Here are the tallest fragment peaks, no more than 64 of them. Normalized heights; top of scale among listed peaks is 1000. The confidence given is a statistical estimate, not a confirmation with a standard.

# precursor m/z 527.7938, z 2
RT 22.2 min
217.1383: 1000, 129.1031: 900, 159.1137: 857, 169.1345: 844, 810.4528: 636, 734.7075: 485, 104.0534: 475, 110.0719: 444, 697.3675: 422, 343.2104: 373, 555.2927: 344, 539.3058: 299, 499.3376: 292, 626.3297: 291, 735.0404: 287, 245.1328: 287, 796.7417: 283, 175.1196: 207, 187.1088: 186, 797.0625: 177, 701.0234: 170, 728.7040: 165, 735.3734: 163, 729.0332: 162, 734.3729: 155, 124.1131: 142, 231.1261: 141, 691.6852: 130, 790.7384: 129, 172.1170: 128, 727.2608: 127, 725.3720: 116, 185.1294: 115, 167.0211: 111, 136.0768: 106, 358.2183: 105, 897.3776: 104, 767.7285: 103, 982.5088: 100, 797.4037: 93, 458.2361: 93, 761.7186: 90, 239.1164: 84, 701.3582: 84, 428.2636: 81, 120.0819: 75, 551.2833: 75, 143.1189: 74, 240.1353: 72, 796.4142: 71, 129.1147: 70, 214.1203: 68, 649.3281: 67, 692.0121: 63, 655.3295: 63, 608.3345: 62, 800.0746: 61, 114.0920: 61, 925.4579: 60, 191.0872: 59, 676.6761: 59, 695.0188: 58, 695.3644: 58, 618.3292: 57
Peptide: MILAAPDARP - very high, 99%
Calculated mass: 1053.5641 Da; Precursor mass error: +8.5 ppm; Matched intensity: 31%; Bonds covered: 6 of 9; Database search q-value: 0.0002; Protein match: Riboflavin biosynthesis protein (C3Y92_17335, A0A4P6I4J4); Position in protein: 303-312; Precursor neutral mass: 1053.573 Da
Marked peaks:
343.2104  y3 +ARP
458.2361  y4 +D
555.2927  y5 +P
626.3297  y6 +A
697.3675  y7 +A
810.4528  y8 +L
245.1328  b2 +MI
358.2183  b3 +L
217.1383  a2
240.1353  int(AAP)
104.0534  imm(M)
129.1147  imm(R)

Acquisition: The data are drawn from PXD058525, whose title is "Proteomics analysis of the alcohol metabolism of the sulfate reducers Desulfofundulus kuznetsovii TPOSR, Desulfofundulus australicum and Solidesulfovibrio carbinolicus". Conditions of this sample: material: cells; genotype: wild type; treatment: electron donor: ethanol; dose: 20 mM; medium: sulfate basal medium with cobalt and vitamin B12; time: mid-exponential phase. For digestion, trypsin was used. How were the spectra acquired? On Orbitrap Exploris 480, using HCD.